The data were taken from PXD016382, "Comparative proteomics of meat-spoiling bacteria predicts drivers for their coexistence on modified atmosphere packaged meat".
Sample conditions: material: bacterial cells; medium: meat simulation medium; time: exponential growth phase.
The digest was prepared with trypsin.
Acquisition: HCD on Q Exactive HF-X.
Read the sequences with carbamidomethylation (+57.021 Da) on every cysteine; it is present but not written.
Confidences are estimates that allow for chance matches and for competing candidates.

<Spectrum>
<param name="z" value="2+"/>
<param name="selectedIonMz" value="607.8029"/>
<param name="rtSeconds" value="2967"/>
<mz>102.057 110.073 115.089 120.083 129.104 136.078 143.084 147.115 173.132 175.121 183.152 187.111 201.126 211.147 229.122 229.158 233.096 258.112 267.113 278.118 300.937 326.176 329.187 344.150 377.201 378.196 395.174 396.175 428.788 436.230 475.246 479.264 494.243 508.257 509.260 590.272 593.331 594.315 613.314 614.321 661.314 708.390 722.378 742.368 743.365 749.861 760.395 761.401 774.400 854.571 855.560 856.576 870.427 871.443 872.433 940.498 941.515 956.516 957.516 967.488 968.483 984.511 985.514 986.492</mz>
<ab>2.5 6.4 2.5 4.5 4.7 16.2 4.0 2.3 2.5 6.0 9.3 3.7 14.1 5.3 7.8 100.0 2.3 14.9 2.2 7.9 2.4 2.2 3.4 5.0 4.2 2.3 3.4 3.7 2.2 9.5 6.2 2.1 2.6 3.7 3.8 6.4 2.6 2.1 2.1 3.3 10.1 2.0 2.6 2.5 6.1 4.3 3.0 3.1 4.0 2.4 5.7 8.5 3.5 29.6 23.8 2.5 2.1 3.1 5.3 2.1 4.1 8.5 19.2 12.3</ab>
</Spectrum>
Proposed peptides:
* VEDPLADWNR, 99%
Mods: none
Theoretical neutral mass: 1213.5728 Da
Backbone bonds with an ion: 7 of 9
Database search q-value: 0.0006
Marked peaks: 102.057 [imm. E]; 175.121 [y1]; 201.126 [a2]; 229.122 [b2]; 326.176 [int DPL]; 344.150 [b3]; 436.230 [y7++]; 475.246 [y3]; 590.272 [y4]; 661.314 [y5]; 774.400 [y6]